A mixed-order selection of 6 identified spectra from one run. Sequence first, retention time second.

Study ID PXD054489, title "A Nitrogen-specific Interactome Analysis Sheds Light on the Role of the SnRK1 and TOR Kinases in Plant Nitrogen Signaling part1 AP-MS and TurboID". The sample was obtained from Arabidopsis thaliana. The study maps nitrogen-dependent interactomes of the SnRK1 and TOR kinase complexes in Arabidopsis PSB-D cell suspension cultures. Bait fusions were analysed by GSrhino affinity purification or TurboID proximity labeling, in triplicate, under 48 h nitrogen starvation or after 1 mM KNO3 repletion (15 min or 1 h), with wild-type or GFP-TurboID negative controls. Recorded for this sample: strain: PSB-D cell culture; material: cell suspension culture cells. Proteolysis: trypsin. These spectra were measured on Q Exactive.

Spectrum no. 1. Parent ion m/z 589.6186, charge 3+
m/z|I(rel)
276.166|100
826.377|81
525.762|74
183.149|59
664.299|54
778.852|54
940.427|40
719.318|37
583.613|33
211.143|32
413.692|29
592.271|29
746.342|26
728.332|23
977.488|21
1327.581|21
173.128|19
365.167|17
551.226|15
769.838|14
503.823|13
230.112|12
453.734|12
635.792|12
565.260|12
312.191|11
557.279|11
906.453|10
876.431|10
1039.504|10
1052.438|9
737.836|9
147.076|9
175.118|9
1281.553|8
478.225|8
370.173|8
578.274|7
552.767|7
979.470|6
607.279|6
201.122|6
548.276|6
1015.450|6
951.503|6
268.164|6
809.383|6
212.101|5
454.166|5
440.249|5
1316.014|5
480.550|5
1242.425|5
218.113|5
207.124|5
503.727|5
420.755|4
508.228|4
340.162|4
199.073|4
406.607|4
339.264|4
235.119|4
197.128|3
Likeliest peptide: PLTQGGSSVNPHNSDTR
Estimated confidence: 0.99
Alternative assignments: -
Explained peaks: 175.118: y1, 183.149: a2, 207.124: int(PH-CO), 211.143: b2, 212.101: int(NP), 230.112: int(TQ), 235.119: int(PH), 276.166: y2, 312.191: b3, 365.167: y6^2, 413.692: y7^2, 440.249: b4, 454.166: int(HNSD), 478.225: y4, 583.613: precursor-H2O^3, 592.271: y5, 607.279: y11^2, 635.792: y12^2, 664.299: y13^2, 719.318: y14-H2O^2, 728.332: y14^2, 737.836: b15-NH3^2, 746.342: b15^2, 769.838: y15-H2O^2, 778.852: y15^2, 826.377: y7, 940.427: y8, 1327.581: y13
Elution time: 16.5 minutes

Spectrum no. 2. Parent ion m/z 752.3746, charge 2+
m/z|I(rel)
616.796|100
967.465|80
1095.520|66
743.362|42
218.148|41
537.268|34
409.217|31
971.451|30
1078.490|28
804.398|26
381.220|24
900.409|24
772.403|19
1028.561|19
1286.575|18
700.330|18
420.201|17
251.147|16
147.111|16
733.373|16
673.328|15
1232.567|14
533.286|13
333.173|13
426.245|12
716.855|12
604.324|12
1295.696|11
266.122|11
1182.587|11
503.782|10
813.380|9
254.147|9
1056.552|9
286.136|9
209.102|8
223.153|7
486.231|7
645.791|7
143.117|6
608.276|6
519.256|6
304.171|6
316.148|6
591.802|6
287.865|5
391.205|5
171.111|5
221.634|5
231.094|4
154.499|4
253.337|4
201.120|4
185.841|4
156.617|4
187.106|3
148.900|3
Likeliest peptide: ASLHQYAEALSDAK
Estimated confidence: 0.99
Alternative assignments: -
Explained peaks: 147.111: y1, 201.120: y2-NH3, 218.148: y2, 223.153: int(LH-CO), 251.147: int(LH), 254.147: b3-H2O, 266.122: int(HQ), 316.148: y3-NH3, 333.173: y3, 381.220: a4, 391.205: b4-H2O, 409.217: b4, 420.201: y4, 486.231: b9^2, 519.256: b5-H2O, 533.286: y5, 537.268: b5, 604.324: y6, 608.276: y11-NH3^2, 616.796: y11^2, 673.328: y12^2, 700.330: b6, 716.855: y13^2, 733.373: y7, 743.362: precursor-H2O^2, 804.398: y8, 900.409: b8, 967.465: y9, 971.451: b9, 1078.490: y10-NH3, 1095.520: y10, 1232.567: y11, 1286.575: b12
Elution time: 32.9 minutes

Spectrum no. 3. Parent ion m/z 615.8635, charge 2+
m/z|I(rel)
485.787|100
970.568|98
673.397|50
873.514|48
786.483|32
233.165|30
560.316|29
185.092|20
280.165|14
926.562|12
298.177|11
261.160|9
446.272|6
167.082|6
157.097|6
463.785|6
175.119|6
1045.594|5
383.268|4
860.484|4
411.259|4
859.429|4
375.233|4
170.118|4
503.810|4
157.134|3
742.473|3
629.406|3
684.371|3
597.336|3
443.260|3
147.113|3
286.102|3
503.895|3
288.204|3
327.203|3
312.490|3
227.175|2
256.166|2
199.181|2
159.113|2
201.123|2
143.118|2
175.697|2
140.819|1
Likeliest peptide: FLPSIINASLR
Estimated confidence: 0.99
Alternative assignments: -
Explained peaks: 157.097: int(PS-CO), 167.082: int(PS-H2O), 175.119: y1, 185.092: int(PS), 199.181: int(II-CO), 201.123: int(SI), 227.175: int(II), 233.165: a2, 261.160: b2, 280.165: int(LPS-H2O), 288.204: y2, 298.177: int(LPS), 375.233: y3, 411.259: int(LPSI), 446.272: y4, 485.787: y9^2, 560.316: y5, 673.397: y6, 786.483: y7, 873.514: y8, 970.568: y9
Elution time: 43.3 minutes

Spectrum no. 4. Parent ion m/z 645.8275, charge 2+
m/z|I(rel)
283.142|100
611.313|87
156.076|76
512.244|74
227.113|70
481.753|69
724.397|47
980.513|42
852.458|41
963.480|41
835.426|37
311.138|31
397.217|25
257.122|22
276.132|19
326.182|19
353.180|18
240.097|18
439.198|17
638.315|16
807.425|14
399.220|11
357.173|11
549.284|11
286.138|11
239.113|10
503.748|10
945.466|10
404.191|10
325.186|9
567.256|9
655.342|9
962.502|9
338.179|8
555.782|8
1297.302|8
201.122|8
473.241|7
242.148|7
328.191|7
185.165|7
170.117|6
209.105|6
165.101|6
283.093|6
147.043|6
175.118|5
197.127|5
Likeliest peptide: YFQQLVDAVAH
Estimated confidence: 0.99
Alternative assignments: -
Explained peaks: 156.076: y1, 227.113: y2, 242.148: int(QL), 257.122: int(QQ), 276.132: int(FQ), 283.142: a2, 286.138: int(VDA), 311.138: b2, 326.182: y3, 357.173: int(DAVA), 397.217: y4, 399.220: int(LVDA), 404.191: int(FQQ), 439.198: b3, 481.753: y9-H2O^2, 512.244: y5, 555.782: y10-NH3^2, 567.256: b4, 611.313: y6, 724.397: y7, 835.426: y8-NH3, 852.458: y8, 962.502: y9-H2O, 963.480: y9-NH3, 980.513: y9
Elution time: 41.3 minutes

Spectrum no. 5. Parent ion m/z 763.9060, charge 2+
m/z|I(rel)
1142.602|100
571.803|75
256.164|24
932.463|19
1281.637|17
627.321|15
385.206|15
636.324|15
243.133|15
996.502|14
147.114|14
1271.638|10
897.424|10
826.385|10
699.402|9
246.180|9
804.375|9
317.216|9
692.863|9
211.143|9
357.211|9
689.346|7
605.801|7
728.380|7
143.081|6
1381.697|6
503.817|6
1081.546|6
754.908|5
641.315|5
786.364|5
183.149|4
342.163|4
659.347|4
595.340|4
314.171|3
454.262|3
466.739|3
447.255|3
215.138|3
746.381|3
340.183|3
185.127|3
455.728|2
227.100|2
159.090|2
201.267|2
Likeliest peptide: AALEPIKDNEEAVK
Estimated confidence: 0.99
Alternative assignments: -
Explained peaks: 143.081: b2, 147.114: y1, 183.149: int(PI-CO), 185.127: int(AL), 211.143: int(PI), 215.138: int(LE-CO), 227.100: int(EP), 243.133: int(LE), 246.180: y2, 256.164: b3, 314.171: int(ALE), 317.216: y3, 340.183: int(LEP), 357.211: a4, 385.206: b4, 454.262: int(PIKD), 466.739: y8^2, 571.803: y10^2, 595.340: b6, 605.801: b11^2, 627.321: y11-H2O^2, 636.324: y11^2, 641.315: b12^2, 689.346: y6, 692.863: y12^2, 728.380: y13^2, 754.908: precursor-H2O^2, 786.364: y7-H2O, 804.375: y7, 932.463: y8, 1081.546: b10, 1142.602: y10, 1271.638: y11, 1281.637: b12
Elution time: 26.6 minutes

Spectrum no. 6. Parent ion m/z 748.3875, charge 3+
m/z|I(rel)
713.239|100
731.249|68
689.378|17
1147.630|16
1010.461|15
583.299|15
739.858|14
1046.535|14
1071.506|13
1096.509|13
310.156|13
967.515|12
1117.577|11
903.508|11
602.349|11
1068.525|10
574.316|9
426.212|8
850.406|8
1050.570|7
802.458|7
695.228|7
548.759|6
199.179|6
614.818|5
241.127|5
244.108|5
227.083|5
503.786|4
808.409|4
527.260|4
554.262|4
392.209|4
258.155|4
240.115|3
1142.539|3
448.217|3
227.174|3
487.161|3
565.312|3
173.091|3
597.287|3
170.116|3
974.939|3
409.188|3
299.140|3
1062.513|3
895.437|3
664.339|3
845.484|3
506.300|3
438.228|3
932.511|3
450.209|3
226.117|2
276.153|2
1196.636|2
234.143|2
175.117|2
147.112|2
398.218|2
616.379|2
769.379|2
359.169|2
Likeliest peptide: TRPPMPQSNSPFTISPISASK
Estimated confidence: 0.99
Alternative assignments: -
Explained peaks: 147.112: y1, 234.143: y2, 241.127: b2-NH3, 258.155: b2, 392.209: y4, 448.217: b8^2, 548.759: b10^2, 565.312: y11-H2O^2, 574.316: y11^2, 583.299: b5, 597.287: b11^2, 602.349: y6, 689.378: y7, 769.379: b14-NH3^2, 802.458: y8, 808.409: b7, 895.437: b8, 903.508: y9, 1050.570: y10, 1068.525: a10, 1096.509: b10, 1147.630: y11
Elution time: 39.2 minutes